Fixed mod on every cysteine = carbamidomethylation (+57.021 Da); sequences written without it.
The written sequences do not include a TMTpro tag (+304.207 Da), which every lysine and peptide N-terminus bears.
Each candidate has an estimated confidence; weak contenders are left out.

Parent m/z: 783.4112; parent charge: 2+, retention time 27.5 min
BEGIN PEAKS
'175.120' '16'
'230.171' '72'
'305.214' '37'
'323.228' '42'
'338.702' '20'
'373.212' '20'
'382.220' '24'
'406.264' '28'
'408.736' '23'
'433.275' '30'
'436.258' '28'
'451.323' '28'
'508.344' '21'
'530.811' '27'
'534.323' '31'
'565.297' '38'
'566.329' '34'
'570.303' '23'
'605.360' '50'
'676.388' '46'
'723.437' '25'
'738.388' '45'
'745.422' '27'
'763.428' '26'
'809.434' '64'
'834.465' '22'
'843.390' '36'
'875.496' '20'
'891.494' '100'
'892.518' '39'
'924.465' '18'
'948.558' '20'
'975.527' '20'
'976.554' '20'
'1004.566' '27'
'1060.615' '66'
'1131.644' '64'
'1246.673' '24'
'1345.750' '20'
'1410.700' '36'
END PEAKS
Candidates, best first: {"MEYDQSGK": "probable"}
Mods: only the fixed ones | Formula: C55[13C]14H110N12[15N]4O22S | Error: +1.7 ppm | Matched intensity: 16% | Cleavages seen: 5 of 7 | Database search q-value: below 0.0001 | From protein: Teneurin-1 (Tenm1, Q9WTS4) | Position in protein: 1869-1876 | Taxon: Mus musculus | Residues whose order the peaks leave open: Y3-D4, Q5-S6
Identified fragments:
451.323 y1
508.344 y2
723.437 y4
436.258 b1
565.297 b2
843.390 b4
305.214 intact tag

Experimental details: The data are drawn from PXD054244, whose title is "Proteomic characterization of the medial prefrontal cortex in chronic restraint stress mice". Organism(s): Mus musculus. Sample details: material: medial prefrontal cortex. The digest was prepared with trypsin. Instrument | Orbitrap Fusion Lumos.